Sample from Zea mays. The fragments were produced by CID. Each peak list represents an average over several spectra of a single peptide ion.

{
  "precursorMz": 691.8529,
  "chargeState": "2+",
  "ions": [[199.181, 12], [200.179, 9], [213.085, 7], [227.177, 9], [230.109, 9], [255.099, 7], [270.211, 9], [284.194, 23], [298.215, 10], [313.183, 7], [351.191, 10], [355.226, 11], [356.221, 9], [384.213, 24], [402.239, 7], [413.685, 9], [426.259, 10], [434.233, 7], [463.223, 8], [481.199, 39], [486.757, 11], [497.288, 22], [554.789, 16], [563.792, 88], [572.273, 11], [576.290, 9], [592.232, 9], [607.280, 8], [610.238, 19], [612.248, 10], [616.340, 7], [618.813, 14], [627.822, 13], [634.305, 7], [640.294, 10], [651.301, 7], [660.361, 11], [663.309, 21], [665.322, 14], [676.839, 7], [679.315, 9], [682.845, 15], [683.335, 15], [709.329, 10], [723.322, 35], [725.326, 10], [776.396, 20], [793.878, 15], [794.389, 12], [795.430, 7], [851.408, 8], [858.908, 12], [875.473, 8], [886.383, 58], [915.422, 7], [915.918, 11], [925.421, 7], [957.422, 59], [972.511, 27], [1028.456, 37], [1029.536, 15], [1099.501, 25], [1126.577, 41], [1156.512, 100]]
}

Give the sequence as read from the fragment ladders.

The 2+ precursor ion, m/z 691.8529, has neutral mass 1381.691 Da.

The y ions, taken from the C-terminus, build up from water plus a proton (19.018):
y ion 481.199: +462.181 = a gap (residues unknown)
y ion 610.238: +129.039 = E
y ion 723.322: +113.084 = L/I
y ion 886.383: +163.061 = Y
y ion 957.422: +71.039 = A
y ion 1028.456: +71.034 = A
y ion 1099.501: +71.045 = A
y ion 1156.512: +57.011 = G
How far from the last y ion to MH+? 226.19 = possibly L/I + L/I

b ladder as read from the N-terminus, with a proton (1.007) as the base:
b ion 284.194: +283.187 = a gap (residues unknown)
b ion 355.226: +71.032 = A
b ion 426.259: +71.033 = A
b ion 660.361: +234.102 = possibly A + Y, or F + S, or H + P (order not shown)

These steps get as far as <gap 226.19>GAAAYLE<gap 462.181>, leaving the gaps open. I and L are not distinguished.

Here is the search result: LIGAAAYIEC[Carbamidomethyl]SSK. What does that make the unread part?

226.19 = LI (calculated 226.168)
462.181 = C[Carbamidomethyl]SSK (calculated 462.190)
Its calculated mass is 1381.691 Da, and the precursor gives 1381.691.

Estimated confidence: 0.99
Ions assigned: a2 at 199.181 | b3 at 284.194 | internal IGAA at 313.183 | b4 at 355.226 | b5 at 426.259 | y4 at 481.199 | y5-H2O at 592.232 | y5 at 610.238 | b7 at 660.361 | prec-H2O++ at 682.845 | prec-NH3++ at 683.335 | y6 at 723.322 | y7 at 886.383 | y8 at 957.422 | y9 at 1028.456 | y10 at 1099.501 | y11 at 1156.512